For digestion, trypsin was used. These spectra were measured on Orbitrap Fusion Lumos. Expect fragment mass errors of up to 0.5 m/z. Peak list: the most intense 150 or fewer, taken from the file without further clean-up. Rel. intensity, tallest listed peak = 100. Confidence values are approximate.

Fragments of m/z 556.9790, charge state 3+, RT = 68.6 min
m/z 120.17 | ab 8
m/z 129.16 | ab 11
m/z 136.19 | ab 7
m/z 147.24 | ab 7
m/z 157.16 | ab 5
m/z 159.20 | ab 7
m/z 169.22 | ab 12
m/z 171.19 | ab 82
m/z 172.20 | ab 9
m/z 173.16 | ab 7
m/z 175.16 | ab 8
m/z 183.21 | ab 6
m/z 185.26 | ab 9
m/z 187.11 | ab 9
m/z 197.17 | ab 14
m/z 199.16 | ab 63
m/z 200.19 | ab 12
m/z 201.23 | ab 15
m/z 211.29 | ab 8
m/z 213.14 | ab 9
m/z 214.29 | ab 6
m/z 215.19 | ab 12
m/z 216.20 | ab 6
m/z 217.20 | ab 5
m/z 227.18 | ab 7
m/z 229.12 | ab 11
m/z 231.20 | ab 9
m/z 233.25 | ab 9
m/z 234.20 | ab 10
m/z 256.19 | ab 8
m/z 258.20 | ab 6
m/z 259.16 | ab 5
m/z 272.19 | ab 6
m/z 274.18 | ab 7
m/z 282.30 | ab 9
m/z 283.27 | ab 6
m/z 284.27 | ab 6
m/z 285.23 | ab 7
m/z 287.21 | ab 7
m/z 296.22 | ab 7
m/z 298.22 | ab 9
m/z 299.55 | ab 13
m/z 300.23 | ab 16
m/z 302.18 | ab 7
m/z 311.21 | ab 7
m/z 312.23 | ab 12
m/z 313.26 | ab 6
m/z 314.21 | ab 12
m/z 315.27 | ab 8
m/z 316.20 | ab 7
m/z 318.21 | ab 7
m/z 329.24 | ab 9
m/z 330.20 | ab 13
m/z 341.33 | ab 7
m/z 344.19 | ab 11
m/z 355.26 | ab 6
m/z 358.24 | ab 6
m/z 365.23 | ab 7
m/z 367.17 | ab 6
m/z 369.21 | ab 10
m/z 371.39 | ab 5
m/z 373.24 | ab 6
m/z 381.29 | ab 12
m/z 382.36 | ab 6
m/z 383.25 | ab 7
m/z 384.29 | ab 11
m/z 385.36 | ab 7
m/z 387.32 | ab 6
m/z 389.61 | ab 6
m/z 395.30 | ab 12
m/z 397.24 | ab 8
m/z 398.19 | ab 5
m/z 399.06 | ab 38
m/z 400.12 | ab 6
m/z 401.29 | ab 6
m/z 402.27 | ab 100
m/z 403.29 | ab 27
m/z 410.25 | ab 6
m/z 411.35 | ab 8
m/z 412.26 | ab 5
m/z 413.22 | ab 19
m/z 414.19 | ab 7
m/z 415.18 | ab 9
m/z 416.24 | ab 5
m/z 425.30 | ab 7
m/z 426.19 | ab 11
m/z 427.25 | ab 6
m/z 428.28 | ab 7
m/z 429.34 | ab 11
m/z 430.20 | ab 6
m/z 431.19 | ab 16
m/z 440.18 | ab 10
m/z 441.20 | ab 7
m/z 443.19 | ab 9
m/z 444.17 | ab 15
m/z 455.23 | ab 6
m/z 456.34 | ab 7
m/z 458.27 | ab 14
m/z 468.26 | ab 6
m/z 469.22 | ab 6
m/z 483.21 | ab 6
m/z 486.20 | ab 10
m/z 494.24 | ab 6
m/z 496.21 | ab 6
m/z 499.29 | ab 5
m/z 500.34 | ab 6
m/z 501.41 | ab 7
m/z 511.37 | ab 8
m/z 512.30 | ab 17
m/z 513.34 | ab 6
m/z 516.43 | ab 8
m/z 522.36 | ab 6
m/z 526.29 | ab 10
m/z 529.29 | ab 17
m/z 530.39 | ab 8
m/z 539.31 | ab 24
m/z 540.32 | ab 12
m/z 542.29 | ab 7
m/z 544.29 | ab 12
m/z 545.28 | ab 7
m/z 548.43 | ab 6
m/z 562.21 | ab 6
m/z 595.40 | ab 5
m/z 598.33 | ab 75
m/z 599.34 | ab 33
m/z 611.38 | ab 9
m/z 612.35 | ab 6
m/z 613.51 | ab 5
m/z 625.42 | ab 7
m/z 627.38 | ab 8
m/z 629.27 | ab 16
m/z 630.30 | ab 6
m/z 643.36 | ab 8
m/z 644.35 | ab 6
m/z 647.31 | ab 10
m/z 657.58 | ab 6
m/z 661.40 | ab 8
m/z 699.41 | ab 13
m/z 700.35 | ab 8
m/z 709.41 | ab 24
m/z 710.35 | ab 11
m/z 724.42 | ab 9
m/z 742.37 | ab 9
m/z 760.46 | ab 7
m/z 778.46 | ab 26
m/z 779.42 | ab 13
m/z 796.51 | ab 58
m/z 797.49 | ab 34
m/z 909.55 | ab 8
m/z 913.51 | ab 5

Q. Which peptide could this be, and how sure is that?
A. VVMTESLLPTPVPASK
Reliability: firm

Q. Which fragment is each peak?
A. 171.19 = a2 | 199.16 = b2 | 234.20 = y2 | 287.21 = y3-H2O | 302.18 = a3 | 312.23 = b3-H2O | 330.20 = b3 | 399.06 = y8^2 | 402.27 = y4 | 403.29 = y4+i | 413.22 = b4-H2O | 414.19 = b4-H2O+i | 431.19 = b4 | 501.41 = y5 | 512.30 = y10^2 | 542.29 = b5-H2O | 598.33 = y6 | 599.34 = y6+i | 629.27 = b6-H2O | 630.30 = b6-H2O+i | 647.31 = b6 | 699.41 = y7 | 742.37 = b7-H2O | 760.46 = b7 | 796.51 = y8 | 797.49 = y8+i | 909.55 = y9

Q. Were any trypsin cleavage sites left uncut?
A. Missed sites: 0.